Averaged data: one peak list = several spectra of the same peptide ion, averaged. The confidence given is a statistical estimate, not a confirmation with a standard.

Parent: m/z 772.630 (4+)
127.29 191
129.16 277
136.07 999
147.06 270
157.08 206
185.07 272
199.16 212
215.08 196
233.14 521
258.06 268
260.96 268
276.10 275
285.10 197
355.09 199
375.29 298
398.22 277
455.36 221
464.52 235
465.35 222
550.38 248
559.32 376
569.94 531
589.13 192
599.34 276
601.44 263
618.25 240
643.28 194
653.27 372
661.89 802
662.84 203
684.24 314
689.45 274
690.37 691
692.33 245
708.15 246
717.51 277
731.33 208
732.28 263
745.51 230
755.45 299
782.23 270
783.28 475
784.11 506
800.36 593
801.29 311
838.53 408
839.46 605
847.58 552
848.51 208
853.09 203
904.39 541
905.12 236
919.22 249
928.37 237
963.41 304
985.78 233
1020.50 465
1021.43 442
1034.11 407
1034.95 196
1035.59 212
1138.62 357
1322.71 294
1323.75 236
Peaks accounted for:
147.06	y1+ +K
276.10	y2+ +E
375.29	y3+ +V
690.37	y6+ +TTI
928.37	y8+ +HT
1138.62	y10+ +PL
569.94	y10++
1322.71	y12+ +PS
661.89	y12++
784.11	y14++ +N(deam)E
904.39	y16++ +LQ
285.10	b2+ +M(ox)H
398.22	b3+ +L
800.36	b7+
963.41	b8+ +Y
1020.50	b9+ +G
559.32	b10++ +P
129.16	y1-H2O+
258.06	y2-H2O+
717.51	y13-H2O++
653.27	b6-H2O+
643.28	a6+
136.07	imm Y
801.29	b7+ 13C
1323.75	y12+ 13C
Candidate sequences:
1. M(ox)HLTATEYGPYLQN(deam)EPSPLHTTTIVEK (confidence 0.55)
2. M(ox)HLTATEYGPYLQ(deam)NEPSPLHTTTIVEK (confidence 0.40)
Same sequence; the site is what is uncertain.

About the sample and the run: Organism(s): Zea mays. Fragmented using HCD. Expect fragment mass errors of up to 0.5 m/z.